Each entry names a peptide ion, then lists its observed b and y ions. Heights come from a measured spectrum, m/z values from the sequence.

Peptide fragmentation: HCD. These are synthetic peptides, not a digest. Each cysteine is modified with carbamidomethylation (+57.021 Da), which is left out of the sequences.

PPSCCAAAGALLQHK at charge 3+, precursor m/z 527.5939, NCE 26
147.113 15 y1
263.161 5 y4++
284.172 20 y2
319.703 22 y5++
355.221 20 y6++
383.732 52 y7++
412.230 18 y3
419.251 43 y8++
454.769 8 y9++
525.314 77 y4
602.206 22 b5
638.398 52 y5
673.243 62 b6
693.834 5 y13++
709.436 25 y6
717.834 8 b14++
742.361 35 y14++
744.280 100 b7
766.457 100 y7
815.317 27 b8
837.494 58 y8
872.339 45 b9
908.531 12 y9
943.376 45 b10
1056.460 10 b11

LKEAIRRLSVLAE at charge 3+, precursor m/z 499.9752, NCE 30
148.060 54 y1
219.098 25 y2
242.186 4 b2
371.229 1 b3
534.338 3 b9++
564.348 9 y10++
583.872 38 b10++
628.870 79 y11++
640.414 100 b11++
675.933 97 b12++
692.917 49 y12++

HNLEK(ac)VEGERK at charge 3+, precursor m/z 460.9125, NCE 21
147.113 3 y1
152.111 3 y2++
245.143 19 y4++
252.109 16 b2
303.214 10 y2
309.664 14 y5++
332.674 78 b5++
359.198 15 y6++
365.193 3 b3
382.208 15 b6++
444.251 11 y7++
446.730 4 b7++
489.278 48 y4
494.236 13 b4
565.314 35 y9++
617.812 9 b10++
618.321 100 y5
622.336 61 y10++
664.341 55 b5
717.389 26 y6
763.410 17 b6
892.452 4 b7

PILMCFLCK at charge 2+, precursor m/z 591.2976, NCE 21
147.113 5 y1
211.144 54 b2
307.143 8 y2
324.228 22 b3
420.228 2 y3
455.269 7 b4
486.229 4 y7++
542.771 3 y8++
567.296 4 y4
615.299 2 b5
727.327 14 y5
762.368 2 b6
858.367 35 y6
875.452 6 b7
971.451 100 y7
1035.482 6 b8
1084.535 9 y8

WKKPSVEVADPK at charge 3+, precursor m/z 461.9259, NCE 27
147.113 9 y1
244.166 100 y2
315.182 4 b2
428.240 5 b7++
430.230 3 y4
443.277 1 b3
477.774 9 b8++
513.293 6 b9++
529.298 4 y5
535.298 3 y10++
570.806 63 b10++
599.346 3 y11++
658.341 3 y6
726.430 2 b6
855.472 5 b7
941.494 2 y9
954.541 6 b8